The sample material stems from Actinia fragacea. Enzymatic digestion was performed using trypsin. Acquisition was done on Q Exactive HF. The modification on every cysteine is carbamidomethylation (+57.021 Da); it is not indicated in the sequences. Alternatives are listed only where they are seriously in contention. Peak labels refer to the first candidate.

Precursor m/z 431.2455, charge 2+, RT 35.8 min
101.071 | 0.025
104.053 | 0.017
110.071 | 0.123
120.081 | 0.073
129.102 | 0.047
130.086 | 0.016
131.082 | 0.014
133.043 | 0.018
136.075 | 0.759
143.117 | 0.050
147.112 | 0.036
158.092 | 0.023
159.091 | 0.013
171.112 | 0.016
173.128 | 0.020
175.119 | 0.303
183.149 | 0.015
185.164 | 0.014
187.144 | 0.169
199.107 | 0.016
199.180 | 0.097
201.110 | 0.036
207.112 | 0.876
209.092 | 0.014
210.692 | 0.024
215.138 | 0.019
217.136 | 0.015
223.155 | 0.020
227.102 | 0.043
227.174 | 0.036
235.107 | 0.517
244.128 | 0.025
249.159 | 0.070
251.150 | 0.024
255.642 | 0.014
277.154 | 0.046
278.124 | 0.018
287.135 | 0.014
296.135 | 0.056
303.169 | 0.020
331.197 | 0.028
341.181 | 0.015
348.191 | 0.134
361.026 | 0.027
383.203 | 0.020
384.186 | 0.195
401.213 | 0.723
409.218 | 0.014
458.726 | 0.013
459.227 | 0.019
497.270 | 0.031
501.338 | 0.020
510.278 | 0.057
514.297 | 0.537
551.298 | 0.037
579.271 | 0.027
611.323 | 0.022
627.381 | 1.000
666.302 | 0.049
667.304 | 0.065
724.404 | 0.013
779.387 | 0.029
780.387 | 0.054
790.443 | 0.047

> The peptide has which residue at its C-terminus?
Arginine, i.e. R.

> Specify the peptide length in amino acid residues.
Length: 7 residues.

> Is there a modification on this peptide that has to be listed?
No modifications to list.

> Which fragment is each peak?
* 175.119 = y1
* 401.213 = y3
* 514.297 = y4
* 627.381 = y5
* 790.443 = y6
* 235.107 = b2
* 348.191 = b3
* 158.092 = y1-17
* 287.135 = y2-17
* 383.203 = y3-18
* 384.186 = y3-17
* 497.270 = y4-17
* 207.112 = a2
* 199.107 = internal-PE-28
* 199.180 = internal-LL-28
* 209.092 = internal-PE-18
* 227.102 = internal-PE
* 227.174 = internal-LL
* 249.159 = internal-YL-28
* 277.154 = internal-YL
* 136.075 = immonium Y

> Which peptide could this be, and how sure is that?
AYLLPER
ID confidence: secure

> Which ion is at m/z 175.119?
Ion y1 is the peak at m/z 175.119: the last residue (R), charge 1+.